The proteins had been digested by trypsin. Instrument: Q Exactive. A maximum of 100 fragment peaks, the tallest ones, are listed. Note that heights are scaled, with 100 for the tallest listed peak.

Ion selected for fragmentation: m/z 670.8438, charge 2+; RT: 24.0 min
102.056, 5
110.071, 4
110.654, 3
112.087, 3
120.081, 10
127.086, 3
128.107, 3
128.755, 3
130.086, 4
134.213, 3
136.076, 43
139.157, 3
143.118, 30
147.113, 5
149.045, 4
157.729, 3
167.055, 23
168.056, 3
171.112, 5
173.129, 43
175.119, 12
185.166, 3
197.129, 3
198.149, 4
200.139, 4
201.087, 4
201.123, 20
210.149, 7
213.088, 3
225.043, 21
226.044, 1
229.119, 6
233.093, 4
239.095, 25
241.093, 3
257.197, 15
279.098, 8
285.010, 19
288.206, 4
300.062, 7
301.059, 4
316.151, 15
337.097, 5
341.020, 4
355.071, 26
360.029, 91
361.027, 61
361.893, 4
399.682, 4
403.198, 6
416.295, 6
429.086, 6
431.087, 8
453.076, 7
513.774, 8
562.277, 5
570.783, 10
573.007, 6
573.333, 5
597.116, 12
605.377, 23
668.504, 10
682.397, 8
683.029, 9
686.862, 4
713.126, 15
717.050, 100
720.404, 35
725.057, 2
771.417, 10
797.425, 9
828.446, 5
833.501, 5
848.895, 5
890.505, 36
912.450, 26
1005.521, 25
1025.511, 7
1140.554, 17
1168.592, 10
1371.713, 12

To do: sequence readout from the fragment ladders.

From precursor m/z 670.8438 and charge 2+, the neutral mass comes to 1339.673 Da.

Start at 19.018 (water plus a proton) and follow the y series from the C-terminus:
y1 175.119: +156.101 = R
y2 288.206: +113.087 = L/I
y3 416.295: +128.089 = K
y5 682.397: +266.102 = possibly E + H (order not shown)
y6 797.425: +115.028 = D
y7 912.450: +115.025 = D
y9 1140.554: +228.104 = possibly D + L/I, or E + V, or M + P, or N + N (order not shown)
Going from the last y ion to the whole peptide (MH+): 200.13 = possibly L/I + S, or T + V (order not shown)

b series read N-terminus first; origin at a proton (1.007):
b2 201.123: +200.116 = possibly L/I + S, or T + V (order not shown)
b3 316.151: +115.028 = D

Given the precursor mass, the b ion at 316.151 and the y ion at 912.450 break bonds that are 113.09 apart: L/I

That gives (200.116 Da)DLDD(266.102 Da)KLR; these steps do not settle the rest. L = Leu or Ile.

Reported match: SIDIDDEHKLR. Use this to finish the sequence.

SI weighs 200.116, for the gap of 200.116.
EH weighs 266.102, for the gap of 266.102.
Peptide mass: 1339.673 Da (calculated).

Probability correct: 99%
Ion assignments:
| m/z | ion |
|---|---|
| 102.056 | Imm-E |
| 110.071 | Imm-H |
| 112.087 | Imm-R-NH3 |
| 173.129 | a_2 |
| 175.119 | y_1 |
| 201.123 | b_2 |
| 288.206 | y_2 |
| 316.151 | b_3 |
| 416.295 | y_3 |
| 562.277 | y_9-NH3^2 |
| 570.783 | y_9^2 |
| 682.397 | y_5 |
| 797.425 | y_6 |
| 912.450 | y_7 |
| 1140.554 | y_9 |
Likely interfering peptide: GIYDGIDFALVR/2 at m/z 669.86, with b_2 171.112, y_5 605.377, y_6 720.404, y_8 890.505, y_10 1168.592